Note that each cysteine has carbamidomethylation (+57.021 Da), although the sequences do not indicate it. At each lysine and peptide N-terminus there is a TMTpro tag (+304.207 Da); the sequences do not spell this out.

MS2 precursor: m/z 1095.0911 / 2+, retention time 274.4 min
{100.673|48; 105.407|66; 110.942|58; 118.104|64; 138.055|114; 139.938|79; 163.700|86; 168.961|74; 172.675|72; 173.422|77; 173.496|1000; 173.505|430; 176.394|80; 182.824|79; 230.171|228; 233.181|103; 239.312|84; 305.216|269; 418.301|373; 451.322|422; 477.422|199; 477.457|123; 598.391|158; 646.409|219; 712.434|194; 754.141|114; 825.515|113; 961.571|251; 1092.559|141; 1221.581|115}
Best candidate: LLDENSDCLINFK, secure, 99%
Mods: only the fixed ones; Share of listed intensity explained: 32%; Backbone bonds with an ion: 6 of 12; Species: Mus musculus; Residues whose order the peaks leave open: L2-D3, E4-L9
Explained peaks:
- 305.22: tag ion
- 418.30: b1+
- 451.32: y1+
- 598.39: y2+
- 646.41: b3+
- 712.43: y3+
- 825.52: y4+

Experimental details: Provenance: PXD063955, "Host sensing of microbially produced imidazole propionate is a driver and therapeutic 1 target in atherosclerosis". The sample derives from Mus musculus. The enzyme used for digestion was trypsin. MS instrument: Orbitrap Fusion | fragmentation: HCD.